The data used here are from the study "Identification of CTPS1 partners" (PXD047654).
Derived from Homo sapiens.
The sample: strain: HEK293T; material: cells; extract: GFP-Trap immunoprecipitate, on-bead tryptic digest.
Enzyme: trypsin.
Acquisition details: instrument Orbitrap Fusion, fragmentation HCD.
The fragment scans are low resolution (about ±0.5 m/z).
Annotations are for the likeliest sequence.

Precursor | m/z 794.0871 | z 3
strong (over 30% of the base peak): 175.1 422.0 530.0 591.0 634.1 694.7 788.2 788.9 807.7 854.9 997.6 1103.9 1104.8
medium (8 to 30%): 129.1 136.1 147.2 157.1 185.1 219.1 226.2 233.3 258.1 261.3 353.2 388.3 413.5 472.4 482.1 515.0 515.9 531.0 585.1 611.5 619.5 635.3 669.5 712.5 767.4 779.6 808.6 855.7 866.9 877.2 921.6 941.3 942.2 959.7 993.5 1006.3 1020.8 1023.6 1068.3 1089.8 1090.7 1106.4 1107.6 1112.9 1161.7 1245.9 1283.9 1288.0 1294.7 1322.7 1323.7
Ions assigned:
y1-H2O: 157.1
y1: 175.1
b3: 353.2
y7^2+: 422.0
y4: 472.4
b4: 482.1
y9^2+: 530.0
y15^3+: 591.0
y5-NH3 or b5: 611.5
y16^3+: 634.1
y12^2+: 694.7
y6-NH3 or b18^3+: 712.5
b6: 767.4
precursor-H2O^3+: 788.2
y14^2+: 807.7
b15^2+ or y15-NH3^2+: 877.2
b8: 993.5
b18^2+: 1068.3
b19^2+: 1103.9
b9: 1106.4
b11: 1322.7
b11 isotope: 1323.7
ID: (pyro)-QLQEERPELSESELTRLLAR, probability 99%
Modifications: cyclisation to pyroglutamate on the N-terminus | Theoretical neutral mass: 2379.2394 Da | Error: +0.0 ppm | Intensity explained: 49% | Bonds covered: 11 of 19 | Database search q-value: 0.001 | Protein match: Nucleolar transcription factor 1 (UBTF, P17480) | Protein positions: 424-443 | Protein's organism: Homo sapiens | Measured neutral mass: 2379.239 Da | Residues the ladder does not order: Q1-Q3, P7-E8, S10-E11, S12-E13, L14-R16